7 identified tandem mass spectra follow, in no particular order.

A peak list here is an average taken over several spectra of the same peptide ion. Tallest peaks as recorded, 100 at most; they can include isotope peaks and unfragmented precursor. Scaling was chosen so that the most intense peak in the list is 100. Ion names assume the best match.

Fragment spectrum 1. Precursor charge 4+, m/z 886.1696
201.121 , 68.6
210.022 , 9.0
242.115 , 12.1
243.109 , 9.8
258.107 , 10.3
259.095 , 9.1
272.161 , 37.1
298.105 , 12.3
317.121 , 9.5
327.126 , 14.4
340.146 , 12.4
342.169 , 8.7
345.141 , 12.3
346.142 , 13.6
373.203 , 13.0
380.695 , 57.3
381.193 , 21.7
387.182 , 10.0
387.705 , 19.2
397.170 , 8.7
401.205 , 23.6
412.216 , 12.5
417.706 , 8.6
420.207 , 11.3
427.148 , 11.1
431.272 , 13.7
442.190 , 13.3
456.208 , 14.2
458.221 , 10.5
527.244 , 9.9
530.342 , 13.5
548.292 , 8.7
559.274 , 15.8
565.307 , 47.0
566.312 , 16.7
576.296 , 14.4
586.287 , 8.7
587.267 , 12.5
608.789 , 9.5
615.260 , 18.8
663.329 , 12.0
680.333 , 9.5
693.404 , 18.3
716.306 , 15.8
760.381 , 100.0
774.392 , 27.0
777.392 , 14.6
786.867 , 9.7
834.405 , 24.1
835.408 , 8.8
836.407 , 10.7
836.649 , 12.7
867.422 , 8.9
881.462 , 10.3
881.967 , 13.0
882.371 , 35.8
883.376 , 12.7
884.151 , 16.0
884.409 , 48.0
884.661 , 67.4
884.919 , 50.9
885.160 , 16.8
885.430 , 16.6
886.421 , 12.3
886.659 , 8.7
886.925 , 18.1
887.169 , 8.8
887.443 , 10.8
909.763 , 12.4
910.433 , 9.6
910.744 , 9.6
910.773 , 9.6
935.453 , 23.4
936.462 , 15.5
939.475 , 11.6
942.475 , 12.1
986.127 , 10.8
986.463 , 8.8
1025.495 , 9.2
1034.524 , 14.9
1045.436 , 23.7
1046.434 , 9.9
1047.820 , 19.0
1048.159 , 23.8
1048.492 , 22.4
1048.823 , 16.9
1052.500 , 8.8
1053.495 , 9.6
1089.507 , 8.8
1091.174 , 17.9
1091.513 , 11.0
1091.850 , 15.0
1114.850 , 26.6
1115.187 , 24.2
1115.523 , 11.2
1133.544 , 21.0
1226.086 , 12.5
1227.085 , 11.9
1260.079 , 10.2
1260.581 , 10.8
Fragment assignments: 565.307 y5, 680.333 y6 +D, 777.392 y7 +P, 834.405 y8 +G, 417.706 y8++, 935.453 y9 +T, 1034.524 y10 +V, 881.462 y17++, 1089.507 y21++, 1226.086 y24++ +SVS, 909.763 y26+++ +EF, 1047.820 y30+++, 201.121 b2 +SL, 272.161 b3 +A, 401.205 b4 +E, 458.221 b5 +G, 587.267 b6 +E, 716.306 b7 +E, 373.203 a4, 559.274 a6, 258.107 internal AEG, 327.126 internal GPDG, 566.312 y5 isotope, 835.408 y8 isotope, 881.967 y17++ isotope, 936.462 y9 isotope, 1048.159 y30+++ isotope, 1048.492 y30+++ 2nd isotope, 1048.823 y30+++ 3rd isotope
Suggested sequence: SLAEGEEVEFSVSEGDDGRTKAVDVTGPDGSFVR
Match probability: 0.99
Close rivals: none close
Matched intensity: 31%

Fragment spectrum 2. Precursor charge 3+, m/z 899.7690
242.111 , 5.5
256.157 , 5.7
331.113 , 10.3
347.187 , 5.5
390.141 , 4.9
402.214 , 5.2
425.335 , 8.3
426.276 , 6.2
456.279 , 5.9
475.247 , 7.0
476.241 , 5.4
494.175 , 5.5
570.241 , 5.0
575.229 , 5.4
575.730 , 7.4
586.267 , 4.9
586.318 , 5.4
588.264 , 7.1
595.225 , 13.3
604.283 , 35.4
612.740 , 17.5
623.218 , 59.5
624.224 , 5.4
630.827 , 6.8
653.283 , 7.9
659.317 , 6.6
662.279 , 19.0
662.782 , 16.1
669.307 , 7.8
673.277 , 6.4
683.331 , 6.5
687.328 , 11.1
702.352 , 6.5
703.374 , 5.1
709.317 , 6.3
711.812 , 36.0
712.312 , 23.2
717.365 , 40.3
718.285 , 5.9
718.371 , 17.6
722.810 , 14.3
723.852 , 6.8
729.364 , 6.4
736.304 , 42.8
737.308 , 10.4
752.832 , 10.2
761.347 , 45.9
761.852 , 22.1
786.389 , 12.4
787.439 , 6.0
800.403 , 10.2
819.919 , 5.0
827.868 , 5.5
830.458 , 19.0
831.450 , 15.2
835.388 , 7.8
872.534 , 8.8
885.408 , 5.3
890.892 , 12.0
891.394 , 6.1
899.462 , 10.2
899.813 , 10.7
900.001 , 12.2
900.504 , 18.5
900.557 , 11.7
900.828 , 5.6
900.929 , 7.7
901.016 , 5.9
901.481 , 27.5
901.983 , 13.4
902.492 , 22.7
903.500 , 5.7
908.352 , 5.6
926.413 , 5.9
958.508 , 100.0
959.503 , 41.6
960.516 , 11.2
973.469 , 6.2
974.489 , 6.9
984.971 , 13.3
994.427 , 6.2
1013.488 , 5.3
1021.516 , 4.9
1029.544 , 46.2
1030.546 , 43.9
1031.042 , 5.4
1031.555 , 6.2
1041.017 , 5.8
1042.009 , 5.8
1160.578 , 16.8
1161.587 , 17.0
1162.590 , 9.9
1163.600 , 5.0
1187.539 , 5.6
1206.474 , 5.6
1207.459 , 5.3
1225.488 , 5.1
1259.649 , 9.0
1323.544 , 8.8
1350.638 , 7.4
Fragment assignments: 347.187 y3 +AEK, 475.247 y4 +Q, 604.283 y5 +E, 717.365 y6 +L, 830.458 y7 +L, 901.481 y8 +A, 958.508 y9 +G, 1029.544 y10 +A, 331.113 b3 +SQD, 494.175 b4 +Y, 623.218 b5 +E, 736.304 b6 +I, 908.352 b8 +GD, 1323.544 b13, 586.267 y5-H2O, 718.285 b6-H2O, 1206.474 b12-H2O, 1207.459 b12-NH3, 595.225 a5, 256.157 internal GVV, 624.224 b5 isotope, 718.371 y6 isotope, 737.308 b6 isotope, 831.450 y7 isotope, 902.492 y8 isotope, 903.500 y8 2nd isotope, 959.503 y9 isotope, 960.516 y9 2nd isotope, 1030.546 y10 isotope, 1031.555 y10 2nd isotope
Suggested sequence: SQDYEIGDGTTGVVVM(ox)AGALLEQAEK
Match probability: 0.99
Close rivals: none close
Matched intensity: 48%

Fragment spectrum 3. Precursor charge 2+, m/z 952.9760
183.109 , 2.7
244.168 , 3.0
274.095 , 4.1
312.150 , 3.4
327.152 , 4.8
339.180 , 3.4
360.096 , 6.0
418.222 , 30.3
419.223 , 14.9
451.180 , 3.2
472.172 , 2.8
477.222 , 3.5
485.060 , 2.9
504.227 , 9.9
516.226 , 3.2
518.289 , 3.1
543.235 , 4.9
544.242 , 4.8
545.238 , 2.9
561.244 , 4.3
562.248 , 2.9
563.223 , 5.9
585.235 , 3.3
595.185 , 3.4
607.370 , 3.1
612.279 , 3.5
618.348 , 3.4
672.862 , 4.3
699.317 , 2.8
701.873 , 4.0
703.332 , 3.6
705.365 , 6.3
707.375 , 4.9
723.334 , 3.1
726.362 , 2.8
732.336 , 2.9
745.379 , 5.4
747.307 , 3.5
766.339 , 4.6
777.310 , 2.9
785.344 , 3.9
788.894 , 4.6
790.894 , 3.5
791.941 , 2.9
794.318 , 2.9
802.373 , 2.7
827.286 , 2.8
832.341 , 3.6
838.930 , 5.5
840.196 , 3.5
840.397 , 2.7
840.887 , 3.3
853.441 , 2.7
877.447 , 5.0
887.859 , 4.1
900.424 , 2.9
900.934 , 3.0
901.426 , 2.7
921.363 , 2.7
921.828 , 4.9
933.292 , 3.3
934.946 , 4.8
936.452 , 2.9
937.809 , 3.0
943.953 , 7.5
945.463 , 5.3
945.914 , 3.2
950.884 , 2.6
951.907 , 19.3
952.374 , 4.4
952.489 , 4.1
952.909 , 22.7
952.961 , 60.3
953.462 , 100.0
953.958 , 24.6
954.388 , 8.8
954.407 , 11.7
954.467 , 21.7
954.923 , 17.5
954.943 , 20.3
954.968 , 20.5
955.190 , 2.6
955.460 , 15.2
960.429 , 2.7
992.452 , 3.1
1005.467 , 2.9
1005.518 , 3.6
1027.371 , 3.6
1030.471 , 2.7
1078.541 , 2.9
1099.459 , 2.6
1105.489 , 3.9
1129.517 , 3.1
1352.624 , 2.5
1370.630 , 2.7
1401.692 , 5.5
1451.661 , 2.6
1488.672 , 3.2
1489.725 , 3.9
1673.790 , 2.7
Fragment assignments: 418.222 y4, 618.348 y6 +TV, 705.365 y7 +S, 877.447 y9 +TA, 1005.518 y10 +Q, 672.862 y13++ +PEL, 1401.692 y14 +G, 504.227 b5, 561.244 b6 +G, 900.424 b9 +PEL, 1129.517 b11 +QT, 312.150 b3-H2O, 543.235 b6-H2O, 1370.630 b14-H2O, 943.953 precursor-H2O++, 952.961 precursor++, 419.223 y4 isotope, 562.248 b6 isotope, 901.426 b9 isotope, 953.462 precursor++ isotope, 953.958 precursor++ 2nd isotope, 954.467 precursor++ 3rd isotope
Suggested sequence: TEVSSGPELQTASTVPSSK
Match probability: 0.99
Close rivals: none close
Matched intensity: 46%

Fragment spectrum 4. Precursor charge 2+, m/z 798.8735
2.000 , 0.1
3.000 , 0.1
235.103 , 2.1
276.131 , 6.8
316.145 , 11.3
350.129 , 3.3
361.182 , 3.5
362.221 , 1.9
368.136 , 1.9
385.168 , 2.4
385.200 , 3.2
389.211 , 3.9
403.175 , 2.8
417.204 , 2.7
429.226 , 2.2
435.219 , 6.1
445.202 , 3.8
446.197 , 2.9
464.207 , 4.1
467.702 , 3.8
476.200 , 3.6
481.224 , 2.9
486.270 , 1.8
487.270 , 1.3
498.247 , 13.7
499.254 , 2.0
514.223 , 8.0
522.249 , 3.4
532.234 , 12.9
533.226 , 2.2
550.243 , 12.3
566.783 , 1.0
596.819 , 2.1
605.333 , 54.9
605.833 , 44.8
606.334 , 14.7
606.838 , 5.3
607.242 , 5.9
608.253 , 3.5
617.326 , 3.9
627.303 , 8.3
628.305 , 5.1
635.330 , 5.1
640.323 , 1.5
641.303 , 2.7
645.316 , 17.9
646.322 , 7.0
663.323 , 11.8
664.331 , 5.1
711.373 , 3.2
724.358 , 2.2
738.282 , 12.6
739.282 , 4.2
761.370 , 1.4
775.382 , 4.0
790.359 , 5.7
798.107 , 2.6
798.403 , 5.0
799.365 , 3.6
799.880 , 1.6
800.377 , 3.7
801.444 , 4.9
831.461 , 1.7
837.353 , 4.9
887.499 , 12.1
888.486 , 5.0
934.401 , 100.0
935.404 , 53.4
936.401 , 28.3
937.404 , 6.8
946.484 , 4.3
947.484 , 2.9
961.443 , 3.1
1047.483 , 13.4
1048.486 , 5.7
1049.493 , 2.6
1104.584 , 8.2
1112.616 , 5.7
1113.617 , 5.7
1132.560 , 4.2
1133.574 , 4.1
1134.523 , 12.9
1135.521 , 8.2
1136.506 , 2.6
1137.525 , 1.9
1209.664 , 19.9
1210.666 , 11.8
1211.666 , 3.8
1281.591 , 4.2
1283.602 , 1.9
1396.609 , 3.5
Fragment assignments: 361.182 y3 +GER, 476.200 y4 +D, 607.242 y5 +M, 738.282 y6 +M, 837.353 y7 +V, 934.401 y8 +P, 467.702 y8++, 1047.483 y9 +L, 1134.523 y10 +S, 1281.591 y11 +F, 641.303 y11++, 1396.609 y12 +D, 316.145 b3 +SLD, 550.243 b5 +FS, 663.323 b6 +L, 445.202 b4-H2O, 532.234 b5-H2O, 645.316 b6-H2O, 522.249 a5, 635.330 a6, 790.359 precursor-NH3++, 235.103 internal FS, 350.129 internal DFS, 608.253 y5 isotope, 646.322 b6-H2O isotope, 664.331 b6 isotope, 739.282 y6 isotope, 935.404 y8 isotope, 936.401 y8 2nd isotope, 937.404 y8 3rd isotope, 1048.486 y9 isotope, 1049.493 y9 2nd isotope, 1135.521 y10 isotope, 1136.506 y10 2nd isotope, 1137.525 y10 3rd isotope
Suggested sequence: SLDFSLPVMMDGER
Match probability: 0.99
Close rivals: none close
Matched intensity: 53%

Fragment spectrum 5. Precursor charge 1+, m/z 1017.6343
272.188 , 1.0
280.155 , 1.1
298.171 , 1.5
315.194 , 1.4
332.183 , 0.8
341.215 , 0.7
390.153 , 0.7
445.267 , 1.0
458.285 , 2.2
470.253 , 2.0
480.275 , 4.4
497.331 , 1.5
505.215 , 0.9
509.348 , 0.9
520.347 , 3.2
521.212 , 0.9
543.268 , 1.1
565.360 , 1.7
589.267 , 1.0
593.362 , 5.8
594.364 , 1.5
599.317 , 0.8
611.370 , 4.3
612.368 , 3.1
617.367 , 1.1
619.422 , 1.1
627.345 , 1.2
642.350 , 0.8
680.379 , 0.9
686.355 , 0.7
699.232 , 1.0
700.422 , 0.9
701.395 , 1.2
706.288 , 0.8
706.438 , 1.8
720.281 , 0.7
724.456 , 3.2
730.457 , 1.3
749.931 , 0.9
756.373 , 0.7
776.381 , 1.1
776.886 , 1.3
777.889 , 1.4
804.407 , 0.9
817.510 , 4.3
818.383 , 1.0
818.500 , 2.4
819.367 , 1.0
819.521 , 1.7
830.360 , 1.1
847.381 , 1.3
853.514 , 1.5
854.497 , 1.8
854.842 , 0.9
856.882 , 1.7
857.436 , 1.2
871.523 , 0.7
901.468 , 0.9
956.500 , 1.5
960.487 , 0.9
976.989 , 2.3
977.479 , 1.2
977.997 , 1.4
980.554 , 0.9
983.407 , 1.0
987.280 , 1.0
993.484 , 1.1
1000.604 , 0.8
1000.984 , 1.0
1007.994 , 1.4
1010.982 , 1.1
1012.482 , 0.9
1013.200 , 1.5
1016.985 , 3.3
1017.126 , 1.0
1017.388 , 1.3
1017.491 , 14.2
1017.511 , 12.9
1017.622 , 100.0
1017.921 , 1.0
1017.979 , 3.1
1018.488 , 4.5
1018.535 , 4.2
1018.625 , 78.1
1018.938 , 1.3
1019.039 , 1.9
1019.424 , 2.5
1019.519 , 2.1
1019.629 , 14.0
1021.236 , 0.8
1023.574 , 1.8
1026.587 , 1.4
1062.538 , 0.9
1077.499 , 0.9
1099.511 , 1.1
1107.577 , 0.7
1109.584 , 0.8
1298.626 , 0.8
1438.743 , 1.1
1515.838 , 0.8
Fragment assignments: 520.347 y4, 619.422 y5 +V, 817.510 y7 +PT, 298.171 b3 +SIP, 611.370 b6 +TVL, 724.456 b7 +I, 871.523 b8 +F, 480.275 b5-H2O, 593.362 b6-H2O, 706.438 b7-H2O, 853.514 b8-H2O, 1000.604 precursor-NH3, 1017.622 precursor, 594.364 b6-H2O isotope, 612.368 b6 isotope, 818.500 y7 isotope
Suggested sequence: SIPTVLIFK
Match probability: 0.99
Close rivals: none close
Matched intensity: 38%

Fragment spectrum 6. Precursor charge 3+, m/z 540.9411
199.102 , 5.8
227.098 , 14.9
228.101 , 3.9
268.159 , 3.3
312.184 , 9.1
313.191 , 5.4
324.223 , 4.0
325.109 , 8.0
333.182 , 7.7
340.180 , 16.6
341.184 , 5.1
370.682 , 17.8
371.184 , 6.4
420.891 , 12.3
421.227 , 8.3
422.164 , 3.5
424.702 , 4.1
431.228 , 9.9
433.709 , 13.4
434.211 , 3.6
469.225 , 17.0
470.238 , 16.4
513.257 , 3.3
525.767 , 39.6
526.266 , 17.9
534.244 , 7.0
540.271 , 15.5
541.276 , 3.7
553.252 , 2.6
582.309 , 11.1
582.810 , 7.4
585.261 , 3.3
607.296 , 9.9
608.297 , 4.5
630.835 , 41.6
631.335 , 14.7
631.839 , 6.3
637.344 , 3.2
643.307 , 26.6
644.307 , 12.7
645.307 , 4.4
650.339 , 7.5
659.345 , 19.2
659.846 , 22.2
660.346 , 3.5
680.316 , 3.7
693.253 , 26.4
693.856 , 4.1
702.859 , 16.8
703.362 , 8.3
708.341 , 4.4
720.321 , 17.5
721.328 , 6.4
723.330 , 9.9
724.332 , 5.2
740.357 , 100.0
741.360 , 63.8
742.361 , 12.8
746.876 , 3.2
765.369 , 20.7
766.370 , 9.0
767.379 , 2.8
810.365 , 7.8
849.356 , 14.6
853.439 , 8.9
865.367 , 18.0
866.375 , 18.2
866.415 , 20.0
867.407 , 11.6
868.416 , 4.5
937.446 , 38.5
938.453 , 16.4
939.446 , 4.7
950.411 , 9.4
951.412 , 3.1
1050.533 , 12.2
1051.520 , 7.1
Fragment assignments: 333.182 y3 +TGR, 470.238 y4 +H, 607.296 y5 +H, 708.341 y6 +T, 765.369 y7 +G, 866.415 y8 +T, 433.709 y8++, 937.446 y9 +A, 469.225 y9++, 1050.533 y10 +L, 525.767 y10++, 582.309 y11++ +L, 630.835 y12++ +P, 659.345 y13++ +G, 702.859 y14++ +S, 424.702 y8-H2O++, 650.339 y13-H2O++, 693.856 y14-H2O++, 553.252 b6-H2O, 268.159 internal GPL, 324.223 internal PLL, 434.211 y8++ isotope, 526.266 y10++ isotope, 582.810 y11++ isotope, 608.297 y5 isotope, 631.335 y12++ isotope, 631.839 y12++ 2nd isotope, 659.846 y13++ isotope, 660.346 y13++ 2nd isotope, 703.362 y14++ isotope, 766.370 y7 isotope, 767.379 y7 2nd isotope, 867.407 y8 isotope, 868.416 y8 2nd isotope, 938.453 y9 isotope, 939.446 y9 2nd isotope, 1051.520 y10 isotope
Suggested sequence: (ac)-SSSGPLLATGTHHTGR
Match probability: 0.99
Close rivals: none close
Matched intensity: 46%

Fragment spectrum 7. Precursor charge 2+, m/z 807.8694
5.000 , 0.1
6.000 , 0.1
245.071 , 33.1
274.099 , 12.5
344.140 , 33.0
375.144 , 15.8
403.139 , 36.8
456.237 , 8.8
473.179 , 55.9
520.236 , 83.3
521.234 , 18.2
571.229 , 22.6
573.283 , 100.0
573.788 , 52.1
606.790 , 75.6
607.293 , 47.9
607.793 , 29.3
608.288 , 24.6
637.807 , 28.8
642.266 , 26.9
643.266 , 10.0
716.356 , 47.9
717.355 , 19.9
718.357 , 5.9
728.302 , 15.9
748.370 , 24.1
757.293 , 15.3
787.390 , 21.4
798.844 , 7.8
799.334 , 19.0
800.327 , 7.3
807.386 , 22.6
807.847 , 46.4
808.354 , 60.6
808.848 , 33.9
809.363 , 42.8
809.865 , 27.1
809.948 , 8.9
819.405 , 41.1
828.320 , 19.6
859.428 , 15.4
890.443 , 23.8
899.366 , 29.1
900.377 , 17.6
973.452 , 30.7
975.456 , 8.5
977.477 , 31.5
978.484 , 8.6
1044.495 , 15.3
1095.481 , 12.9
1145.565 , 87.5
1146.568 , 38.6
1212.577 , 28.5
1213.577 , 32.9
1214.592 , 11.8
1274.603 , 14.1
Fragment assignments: 520.236 y4, 716.356 y6 +PV, 787.390 y7 +A, 973.452 y9 +DA, 1044.495 y10 +A, 1212.577 y12 +PA, 606.790 y12++, 274.099 b3 +SDA, 403.139 b4 +E, 571.229 b6 +PA, 642.266 b7 +A, 757.293 b8 +D, 828.320 b9 +A, 899.366 b10 +A, 1095.481 b12 +PV, 456.237 y4-CH4SO, 375.144 a4, 800.327 a9, 798.844 precursor-H2O++, 799.334 precursor-NH3++, 521.234 y4 isotope, 607.293 y12++ isotope, 607.793 y12++ 2nd isotope, 608.288 y12++ 3rd isotope, 643.266 b7 isotope, 717.355 y6 isotope, 718.357 y6 2nd isotope, 900.377 b10 isotope, 1213.577 y12 isotope, 1214.592 y12 2nd isotope
Suggested sequence: SDAEPAADAAPVPEM(ox)K
Match probability: 0.99
Close rivals: none close
Matched intensity: 47%

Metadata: Species sampled: Zea mays. Dissociation method: CID.